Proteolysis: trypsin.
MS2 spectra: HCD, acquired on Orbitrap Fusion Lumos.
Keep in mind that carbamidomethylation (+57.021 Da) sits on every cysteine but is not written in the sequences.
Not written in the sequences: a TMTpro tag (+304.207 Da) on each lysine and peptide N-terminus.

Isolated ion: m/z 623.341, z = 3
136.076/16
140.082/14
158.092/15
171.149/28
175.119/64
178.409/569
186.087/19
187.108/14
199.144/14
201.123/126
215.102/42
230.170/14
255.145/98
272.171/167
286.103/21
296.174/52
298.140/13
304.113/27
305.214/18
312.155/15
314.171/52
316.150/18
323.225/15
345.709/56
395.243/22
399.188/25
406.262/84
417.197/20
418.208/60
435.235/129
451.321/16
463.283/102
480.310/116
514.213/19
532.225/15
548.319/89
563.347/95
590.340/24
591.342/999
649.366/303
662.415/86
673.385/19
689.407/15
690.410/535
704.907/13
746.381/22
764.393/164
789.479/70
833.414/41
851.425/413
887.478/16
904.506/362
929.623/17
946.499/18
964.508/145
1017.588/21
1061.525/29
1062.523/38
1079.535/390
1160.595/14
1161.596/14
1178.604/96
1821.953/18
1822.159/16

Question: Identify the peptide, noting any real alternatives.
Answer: TGQVVDISDTIYPR, 99%

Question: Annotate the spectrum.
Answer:
* 175.119 = y1
* 272.171 = y2
* 435.235 = y3
* 548.319 = y4
* 649.366 = y5
* 764.393 = y6
* 851.425 = y7
* 964.508 = y8
* 1079.535 = y9
* 1178.604 = y10
* 406.262 = b1
* 463.283 = b2
* 591.342 = b3
* 690.410 = b4
* 789.479 = b5
* 904.506 = b6
* 1017.588 = b7
* 158.092 = y1-NH3
* 255.145 = y2-NH3
* 418.208 = y3-NH3
* 746.381 = y6-H2O
* 833.414 = y7-H2O
* 946.499 = y8-H2O
* 1061.525 = y9-H2O
* 1160.595 = y10-H2O
* 673.385 = b4-NH3
* 887.478 = b6-NH3
* 563.347 = a3
* 662.415 = a4
* 171.149 = internal VV-CO
* 186.087 = internal GQ
* 187.108 = internal VD-CO
* 199.144 = internal VV
* 201.123 = internal IS
* 215.102 = internal VD
* 286.103 = internal SDT-H2O
* 298.140 = internal DIS-H2O
* 304.113 = internal SDT
* 314.171 = internal VVD
* 316.150 = internal DIS
* 417.197 = internal ISDT
* 136.076 = imm. Y
* 305.214 = tag ion
* 1161.596 = y10-H2O isotope

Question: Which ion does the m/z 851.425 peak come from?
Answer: The peak at m/z 851.425 is assigned to y7, which represents the last 7 residues (SDTIYPR), charge 1+.

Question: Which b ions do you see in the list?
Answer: b1, b2, b3, b4, b5, b6 and b7.

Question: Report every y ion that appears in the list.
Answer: y1, y2, y3, y4, y5, y6, y7, y8, y9 and y10.

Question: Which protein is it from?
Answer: E3 ubiquitin-protein ligase XIAP (XIAP, P98170), residues 143 to 156.